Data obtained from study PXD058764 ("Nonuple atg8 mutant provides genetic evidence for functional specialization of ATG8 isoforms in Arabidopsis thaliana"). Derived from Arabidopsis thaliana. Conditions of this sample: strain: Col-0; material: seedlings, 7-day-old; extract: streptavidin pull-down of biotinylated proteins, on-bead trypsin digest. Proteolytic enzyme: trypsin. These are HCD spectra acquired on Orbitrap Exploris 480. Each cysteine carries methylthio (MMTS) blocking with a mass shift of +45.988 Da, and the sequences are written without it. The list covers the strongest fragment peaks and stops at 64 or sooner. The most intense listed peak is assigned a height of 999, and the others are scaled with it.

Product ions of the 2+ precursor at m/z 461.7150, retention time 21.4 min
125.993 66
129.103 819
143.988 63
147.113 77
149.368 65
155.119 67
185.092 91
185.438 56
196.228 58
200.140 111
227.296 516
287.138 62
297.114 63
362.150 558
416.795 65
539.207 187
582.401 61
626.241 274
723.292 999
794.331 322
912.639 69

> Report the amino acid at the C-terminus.
Arginine [R].

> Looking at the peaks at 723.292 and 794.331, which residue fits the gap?
The separation is 71.039, consistent with alanine (A) at residue mass 71.037.

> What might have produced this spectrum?
1. KAPSTGGCR: 99%

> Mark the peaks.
{"int. PS": 185.092, "b2": 200.140, "y7^2": 362.150, "y5": 539.207, "y6": 626.241, "y7": 723.292, "y8": 794.331}